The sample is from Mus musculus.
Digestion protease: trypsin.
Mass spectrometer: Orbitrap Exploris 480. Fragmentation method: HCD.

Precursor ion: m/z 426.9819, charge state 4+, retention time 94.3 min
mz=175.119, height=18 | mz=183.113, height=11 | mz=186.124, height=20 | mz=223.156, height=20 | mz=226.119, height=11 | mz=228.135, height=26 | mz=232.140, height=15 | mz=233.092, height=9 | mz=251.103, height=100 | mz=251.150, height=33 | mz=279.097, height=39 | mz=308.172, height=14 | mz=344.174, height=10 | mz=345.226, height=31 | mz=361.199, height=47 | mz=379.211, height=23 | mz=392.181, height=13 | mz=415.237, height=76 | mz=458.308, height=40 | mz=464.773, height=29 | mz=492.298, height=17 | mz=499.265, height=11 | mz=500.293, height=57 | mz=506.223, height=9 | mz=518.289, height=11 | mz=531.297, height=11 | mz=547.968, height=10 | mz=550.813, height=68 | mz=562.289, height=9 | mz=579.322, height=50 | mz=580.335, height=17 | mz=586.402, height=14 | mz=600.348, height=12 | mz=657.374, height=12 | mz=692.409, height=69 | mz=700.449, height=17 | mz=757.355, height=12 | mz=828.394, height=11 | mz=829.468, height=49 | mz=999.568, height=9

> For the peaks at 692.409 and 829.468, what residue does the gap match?
Between the peaks lies a gap of 137.059, matching histidine (H), for which the residue mass is 137.059.

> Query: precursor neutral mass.
1703.898 Da, i.e. (m/z − 1.00728) × 4.

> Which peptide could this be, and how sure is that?
DYLNVTAVHLFKER
P(correct): 0.99
Could also be: n/a

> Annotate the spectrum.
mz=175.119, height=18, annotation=y1 | mz=183.113, height=11, annotation=unknown | mz=186.124, height=20, annotation=unknown | mz=223.156, height=20, annotation=unknown | mz=226.119, height=11, annotation=unknown | mz=228.135, height=26, annotation=int(LN) | mz=232.140, height=15, annotation=unknown | mz=233.092, height=9, annotation=unknown | mz=251.103, height=100, annotation=a2 | mz=251.150, height=33, annotation=unknown | mz=279.097, height=39, annotation=b2 | mz=308.172, height=14, annotation=int(AVH) | mz=344.174, height=10, annotation=unknown | mz=345.226, height=31, annotation=unknown | mz=361.199, height=47, annotation=unknown | mz=379.211, height=23, annotation=unknown | mz=392.181, height=13, annotation=b3 | mz=415.237, height=76, annotation=y6²⁺ | mz=458.308, height=40, annotation=unknown | mz=464.773, height=29, annotation=y7²⁺ | mz=492.298, height=17, annotation=unknown | mz=499.265, height=11, annotation=unknown | mz=500.293, height=57, annotation=y8²⁺ | mz=506.223, height=9, annotation=b4 | mz=518.289, height=11, annotation=unknown | mz=531.297, height=11, annotation=unknown | mz=547.968, height=10, annotation=unknown | mz=550.813, height=68, annotation=y9²⁺ | mz=562.289, height=9, annotation=unknown | mz=579.322, height=50, annotation=y4 | mz=580.335, height=17, annotation=unknown | mz=586.402, height=14, annotation=unknown | mz=600.348, height=12, annotation=y10²⁺ | mz=657.374, height=12, annotation=y11²⁺ | mz=692.409, height=69, annotation=y5 | mz=700.449, height=17, annotation=unknown | mz=757.355, height=12, annotation=unknown | mz=828.394, height=11, annotation=unknown | mz=829.468, height=49, annotation=y6 | mz=999.568, height=9, annotation=y8
Likely also present: HLQLAIRNDEELNKLLGR [z=5] - y2 232.140, b2 251.150, y3 345.226, b3 379.211, y4 458.308, y5 586.402, y6 700.449